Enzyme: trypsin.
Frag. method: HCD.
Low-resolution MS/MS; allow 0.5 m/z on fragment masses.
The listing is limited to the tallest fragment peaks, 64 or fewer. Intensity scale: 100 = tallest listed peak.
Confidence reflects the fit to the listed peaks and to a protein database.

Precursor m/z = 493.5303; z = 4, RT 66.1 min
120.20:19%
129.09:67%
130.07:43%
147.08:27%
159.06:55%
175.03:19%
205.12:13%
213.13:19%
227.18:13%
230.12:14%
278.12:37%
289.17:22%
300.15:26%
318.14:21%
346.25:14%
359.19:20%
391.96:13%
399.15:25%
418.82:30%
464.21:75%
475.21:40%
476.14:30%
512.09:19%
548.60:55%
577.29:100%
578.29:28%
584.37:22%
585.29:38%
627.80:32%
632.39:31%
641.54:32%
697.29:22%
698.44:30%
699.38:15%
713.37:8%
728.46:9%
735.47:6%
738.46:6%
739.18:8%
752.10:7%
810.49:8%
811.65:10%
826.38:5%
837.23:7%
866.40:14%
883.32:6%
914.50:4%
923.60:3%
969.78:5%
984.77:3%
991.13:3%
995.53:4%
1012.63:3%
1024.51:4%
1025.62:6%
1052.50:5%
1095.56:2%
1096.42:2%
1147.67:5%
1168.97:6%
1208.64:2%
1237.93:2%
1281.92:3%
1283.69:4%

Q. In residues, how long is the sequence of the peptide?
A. The peptide is 17 residues long.

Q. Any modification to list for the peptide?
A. No modification to report.

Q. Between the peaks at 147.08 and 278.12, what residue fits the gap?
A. The distance between the peaks is 131.04, which fits the residue mass of methionine (M), 131.04.

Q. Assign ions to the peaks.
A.
147.08 → y1
278.12 → y2
464.21 → y4
577.29 → y5
289.17 → y5++
230.12 → b2
359.19 → b3
585.29 → b5
698.44 → b6
826.38 → b7
1095.56 → b10
548.60 → b10++
641.54 → b11++
129.09 → y1-H2O
213.13 → b2-NH3
632.39 → b11-H2O++
159.06 → immonium W
578.29 → y5 M+1
699.38 → b6 M+1

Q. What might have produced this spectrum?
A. TKEILLKGPDWILGEMK [very strong]